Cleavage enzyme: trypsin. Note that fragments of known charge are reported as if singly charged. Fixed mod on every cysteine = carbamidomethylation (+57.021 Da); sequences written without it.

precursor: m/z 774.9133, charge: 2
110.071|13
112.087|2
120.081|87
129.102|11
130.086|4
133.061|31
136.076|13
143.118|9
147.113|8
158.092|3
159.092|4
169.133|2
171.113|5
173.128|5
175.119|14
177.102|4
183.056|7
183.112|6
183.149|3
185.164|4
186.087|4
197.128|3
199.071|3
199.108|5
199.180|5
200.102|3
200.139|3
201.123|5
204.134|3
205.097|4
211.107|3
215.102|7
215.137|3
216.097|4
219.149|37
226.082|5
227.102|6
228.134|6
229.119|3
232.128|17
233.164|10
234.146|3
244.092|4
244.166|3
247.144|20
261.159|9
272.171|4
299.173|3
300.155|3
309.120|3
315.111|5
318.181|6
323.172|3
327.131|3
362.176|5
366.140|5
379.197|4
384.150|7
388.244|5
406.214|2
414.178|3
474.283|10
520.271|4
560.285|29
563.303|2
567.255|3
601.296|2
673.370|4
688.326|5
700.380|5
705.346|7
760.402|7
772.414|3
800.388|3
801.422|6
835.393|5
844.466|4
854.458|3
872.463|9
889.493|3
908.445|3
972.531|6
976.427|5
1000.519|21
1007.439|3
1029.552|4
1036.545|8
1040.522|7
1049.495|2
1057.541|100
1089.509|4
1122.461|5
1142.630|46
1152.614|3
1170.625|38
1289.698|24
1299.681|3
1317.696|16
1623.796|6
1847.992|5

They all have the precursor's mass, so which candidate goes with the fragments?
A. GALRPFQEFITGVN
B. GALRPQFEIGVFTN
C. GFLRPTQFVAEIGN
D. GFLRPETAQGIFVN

Result: D, GFLRPETAQGIFVN. Matched b and y ions: 3 for A, 1 for B, 4 for C and 13 for D.

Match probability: 99%
Interpreted peaks: 112.09 (imm. R-17) | 120.08 (imm. F) | 133.06 (y1) | 143.12 (int GI-28) | 158.09 (int QG-28) | 171.11 (int GI) | 177.10 (a2) | 186.09 (int QG) | 199.11 (int PE-28) | 200.10 (int AQ) | 205.10 (b2) | 215.10 (y2-17) | 219.15 (int FV-28) | 227.10 (int PE) | 232.13 (y2) | 233.16 (int FL-28) | 247.14 (int FV) | 261.16 (int FL) | 299.17 (int QGI) | 318.18 (b3) | 379.20 (y3) | 474.28 (b4) | 520.27 (b10-18^2) | 700.38 (b6) | 801.42 (b7) | 844.47 (a8) | 854.46 (b8-18) | 872.46 (b8) | 972.53 (a9) | 1000.52 (b9) | 1029.55 (a10) | 1040.52 (b10-17) | 1057.54 (b10) | 1142.63 (a11) | 1152.61 (b11-18) | 1170.63 (b11) | 1289.70 (a12) | 1299.68 (b12-18) | 1317.70 (b12)